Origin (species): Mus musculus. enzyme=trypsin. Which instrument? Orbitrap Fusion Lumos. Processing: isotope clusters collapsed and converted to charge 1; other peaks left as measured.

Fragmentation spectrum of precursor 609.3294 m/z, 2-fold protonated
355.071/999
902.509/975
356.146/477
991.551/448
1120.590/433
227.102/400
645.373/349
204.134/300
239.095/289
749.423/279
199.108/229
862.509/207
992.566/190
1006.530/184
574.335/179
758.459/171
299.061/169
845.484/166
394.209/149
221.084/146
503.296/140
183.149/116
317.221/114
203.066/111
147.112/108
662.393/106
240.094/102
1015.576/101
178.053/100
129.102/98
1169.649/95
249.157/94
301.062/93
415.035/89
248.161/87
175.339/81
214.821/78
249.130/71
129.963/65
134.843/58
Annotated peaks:
147.112	y1
204.134	y2
317.221	y3
503.296	y4
574.335	y5
645.373	y6
758.459	y7
845.484	y8
902.509	y9
1015.576	y10
203.066	b2
129.102	y1-H2O
Sequence: SDIGSIAAWLGK [high, 99%]
Chemical formula: C55H88N14O17
Matched intensity: 33%
From protein: Nesprin-2 (Syne2, Q6ZWQ0)
Position in protein: 6543-6554
Taxon: Mus musculus
Measured neutral mass: 1216.644 Da